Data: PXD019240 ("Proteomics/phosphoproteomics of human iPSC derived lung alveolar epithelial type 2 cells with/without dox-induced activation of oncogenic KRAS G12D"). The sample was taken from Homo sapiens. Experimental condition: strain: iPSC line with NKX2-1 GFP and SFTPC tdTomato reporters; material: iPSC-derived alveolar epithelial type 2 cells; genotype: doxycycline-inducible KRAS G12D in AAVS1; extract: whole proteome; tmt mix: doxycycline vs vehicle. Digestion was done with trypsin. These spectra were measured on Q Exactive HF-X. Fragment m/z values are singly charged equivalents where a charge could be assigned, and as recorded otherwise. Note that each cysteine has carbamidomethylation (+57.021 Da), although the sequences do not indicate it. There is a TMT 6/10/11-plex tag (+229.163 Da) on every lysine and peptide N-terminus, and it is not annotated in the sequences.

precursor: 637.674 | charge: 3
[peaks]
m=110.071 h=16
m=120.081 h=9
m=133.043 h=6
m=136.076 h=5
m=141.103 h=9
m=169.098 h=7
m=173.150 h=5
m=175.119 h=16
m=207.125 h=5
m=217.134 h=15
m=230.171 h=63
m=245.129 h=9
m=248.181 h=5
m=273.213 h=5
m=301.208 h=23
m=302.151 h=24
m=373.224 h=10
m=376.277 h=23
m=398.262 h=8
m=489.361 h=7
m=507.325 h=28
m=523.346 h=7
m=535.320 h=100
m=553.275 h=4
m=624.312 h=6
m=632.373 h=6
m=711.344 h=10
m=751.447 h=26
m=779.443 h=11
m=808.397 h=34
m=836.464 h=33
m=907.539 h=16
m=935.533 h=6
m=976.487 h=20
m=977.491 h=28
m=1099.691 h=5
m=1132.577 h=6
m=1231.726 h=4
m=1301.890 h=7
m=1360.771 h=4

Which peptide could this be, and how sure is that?
APHPFGVPAPSAGAYSR
Probability correct: 99%

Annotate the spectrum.
  110.071 imm H
  120.081 imm F
  136.076 imm Y
  141.103 PA-CO internal
  169.098 PA internal
  175.119 y1
  217.134 PF-CO internal
  230.171 intact tag
  245.129 PF internal
  273.213 a1
  301.208 b1
  302.151 PFG internal
  398.262 b2
  507.325 a3
  535.320 b3
  553.275 y5
  624.312 y6
  632.373 b4
  711.344 y7
  751.447 a5
  779.443 b5
  808.397 y8
  836.464 b6
  907.539 a7
  935.533 b7
  976.487 y10
  1132.577 y12

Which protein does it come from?
Protein c-Fos (FOS, P01100), residues 92 to 108.

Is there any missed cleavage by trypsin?
No, none.